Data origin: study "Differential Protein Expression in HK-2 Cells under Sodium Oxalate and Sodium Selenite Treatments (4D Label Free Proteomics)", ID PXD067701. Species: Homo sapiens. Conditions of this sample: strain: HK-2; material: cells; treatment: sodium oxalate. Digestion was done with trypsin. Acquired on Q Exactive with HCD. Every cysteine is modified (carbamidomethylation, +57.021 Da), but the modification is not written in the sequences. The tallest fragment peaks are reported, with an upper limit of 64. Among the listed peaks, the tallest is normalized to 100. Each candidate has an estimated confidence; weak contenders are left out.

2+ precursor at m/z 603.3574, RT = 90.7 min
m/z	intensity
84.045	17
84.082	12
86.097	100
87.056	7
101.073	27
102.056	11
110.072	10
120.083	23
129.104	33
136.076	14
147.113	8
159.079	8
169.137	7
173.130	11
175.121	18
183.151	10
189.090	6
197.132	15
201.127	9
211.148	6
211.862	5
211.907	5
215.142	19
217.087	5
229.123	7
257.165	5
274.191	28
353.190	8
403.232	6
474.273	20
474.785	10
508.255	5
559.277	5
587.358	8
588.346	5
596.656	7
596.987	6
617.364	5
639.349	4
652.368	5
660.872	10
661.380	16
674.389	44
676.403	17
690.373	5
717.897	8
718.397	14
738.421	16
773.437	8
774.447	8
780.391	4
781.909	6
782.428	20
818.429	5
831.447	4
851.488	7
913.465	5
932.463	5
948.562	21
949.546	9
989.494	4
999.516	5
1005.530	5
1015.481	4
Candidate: TGVPLSYLLSR (prob. 0.85)
Modified residues: none; Elemental formula: C55H92N14O16; Monoisotopic mass: 1204.6816 Da; Bond coverage: 4 of 10; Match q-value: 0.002; Stretches of unproven order: T1-G2, P4-L5, S6-S10
Assigned peaks: 86.097: imm. L/I | 136.076: imm. Y | 159.079: b2 | 175.121: y1 | 474.785: y8²⁺ | 738.421: y6 | 948.562: y8